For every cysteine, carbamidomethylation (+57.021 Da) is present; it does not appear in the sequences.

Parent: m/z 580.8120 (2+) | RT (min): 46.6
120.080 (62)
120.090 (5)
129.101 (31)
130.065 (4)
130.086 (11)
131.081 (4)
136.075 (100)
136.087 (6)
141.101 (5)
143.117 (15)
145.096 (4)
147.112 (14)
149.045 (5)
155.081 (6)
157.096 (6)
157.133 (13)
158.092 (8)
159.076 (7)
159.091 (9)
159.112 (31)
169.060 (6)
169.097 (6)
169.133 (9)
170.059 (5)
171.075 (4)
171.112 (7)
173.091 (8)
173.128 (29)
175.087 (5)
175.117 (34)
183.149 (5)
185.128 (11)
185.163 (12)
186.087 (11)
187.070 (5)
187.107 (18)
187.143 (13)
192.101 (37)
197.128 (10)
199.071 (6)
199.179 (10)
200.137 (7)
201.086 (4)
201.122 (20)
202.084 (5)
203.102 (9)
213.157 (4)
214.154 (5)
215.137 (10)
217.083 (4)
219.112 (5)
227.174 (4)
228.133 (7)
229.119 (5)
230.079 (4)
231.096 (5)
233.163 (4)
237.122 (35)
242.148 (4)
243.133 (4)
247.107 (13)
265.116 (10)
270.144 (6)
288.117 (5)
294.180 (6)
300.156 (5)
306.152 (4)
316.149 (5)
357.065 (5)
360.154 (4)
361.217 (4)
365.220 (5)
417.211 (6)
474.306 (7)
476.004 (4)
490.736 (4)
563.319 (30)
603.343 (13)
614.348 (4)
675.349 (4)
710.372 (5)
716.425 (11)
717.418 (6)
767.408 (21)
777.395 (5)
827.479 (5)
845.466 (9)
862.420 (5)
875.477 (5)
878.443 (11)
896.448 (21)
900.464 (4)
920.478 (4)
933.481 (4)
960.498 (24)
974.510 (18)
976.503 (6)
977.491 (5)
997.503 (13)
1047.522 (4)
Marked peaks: 175.12 = y1; 361.22 = y3; 474.31 = y4; 603.34 = y5; 716.43 = y6; 845.47 = y7; 974.51 = y8; 187.11 = b2; 316.15 = b3; 158.09 = y1-NH3; 169.10 = b2-H2O; 159.11 = a2
Suggested sequence: SVEELELSVR
How sure: very strong, 99%
Lower-ranked matches: none close
Modified residues: none | Calculated monoisotopic mass: 1159.6085 Da | Cleavages seen: 7 of 9 | Measured neutral mass: 1159.609 Da

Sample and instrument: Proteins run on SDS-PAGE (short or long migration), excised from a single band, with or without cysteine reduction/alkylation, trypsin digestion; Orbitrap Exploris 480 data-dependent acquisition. Conditions of this sample: material: tomb wall material. Enzymatic digestion was performed using trypsin. Measured on Orbitrap Exploris 480.